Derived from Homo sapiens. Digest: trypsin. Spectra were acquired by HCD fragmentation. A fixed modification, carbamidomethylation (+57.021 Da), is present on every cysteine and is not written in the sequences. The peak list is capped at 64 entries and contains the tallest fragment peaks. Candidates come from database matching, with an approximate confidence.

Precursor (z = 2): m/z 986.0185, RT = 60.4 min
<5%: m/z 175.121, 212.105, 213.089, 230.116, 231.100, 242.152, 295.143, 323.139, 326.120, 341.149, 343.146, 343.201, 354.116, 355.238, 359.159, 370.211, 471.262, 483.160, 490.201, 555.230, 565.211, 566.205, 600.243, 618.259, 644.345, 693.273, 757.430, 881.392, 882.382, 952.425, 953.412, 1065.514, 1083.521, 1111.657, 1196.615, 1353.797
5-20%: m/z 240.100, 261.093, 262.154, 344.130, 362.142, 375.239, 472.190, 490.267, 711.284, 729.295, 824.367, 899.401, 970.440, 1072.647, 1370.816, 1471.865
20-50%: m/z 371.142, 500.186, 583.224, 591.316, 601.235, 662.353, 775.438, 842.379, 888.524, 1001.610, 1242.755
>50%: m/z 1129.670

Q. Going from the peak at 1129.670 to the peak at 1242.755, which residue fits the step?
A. Delta = 113.085; match: leucine or isoleucine (L/I) (residue mass 113.084).

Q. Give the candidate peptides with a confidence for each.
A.
1. (pyro)-QQMETQIGALILATDISR 0.99

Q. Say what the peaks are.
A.
| m/z | ion |
|---|---|
| 175.121 | y1+ |
| 212.105 | a2+ |
| 213.089 | internal-ET-H2O |
| 230.116 | internal-TQ |
| 231.100 | internal-ET |
| 240.100 | b2+ |
| 242.152 | internal-QI |
| 261.093 | internal-ME |
| 262.154 | y2+ |
| 341.149 | internal-ETQ-H2O |
| 343.146 | a3+ |
| 343.201 | internal-TQI |
| 344.130 | internal-MET-H2O |
| 354.116 | b3-NH3+ |
| 355.238 | internal-IGAL |
| 359.159 | internal-ETQ |
| 362.142 | internal-MET |
| 370.211 | internal-QIGA |
| 371.142 | b3+ |
| 375.239 | y3+ |
| 472.190 | a4+ |
| 483.160 | b4-NH3+ |
| 490.201 | internal-QMET |
| 490.267 | y4+ |
| 500.186 | b4+ |
| 583.224 | b5-H2O+ |
| 591.316 | y5+ |
| 601.235 | b5+ |
| 644.345 | y6-H2O+ |
| 662.353 | y6+ |
| 711.284 | b6-H2O+ |
| 729.295 | b6+ |
| 757.430 | y7-H2O+ |
| 775.438 | y7+ |
| 824.367 | b7-H2O+ |
| 842.379 | b7+ |
| 881.392 | b8-H2O+ |
| 882.382 | b8-NH3+ |
| 888.524 | y8+ |
| 899.401 | b8+ |
| 952.425 | b9-H2O+ |
| 953.412 | b9-NH3+ |
| 970.440 | b9+ |
| 1001.610 | y9+ |
| 1065.514 | b10-H2O+ |
| 1072.647 | y10+ |
| 1083.521 | b10+ |
| 1111.657 | y11-H2O+ |
| 1129.670 | y11+ |
| 1196.615 | b11+ |
| 1242.755 | y12+ |
| 1353.797 | y13-NH3+ |
| 1370.816 | y13+ |
| 1471.865 | y14+ |

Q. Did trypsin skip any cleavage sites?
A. Count: 0.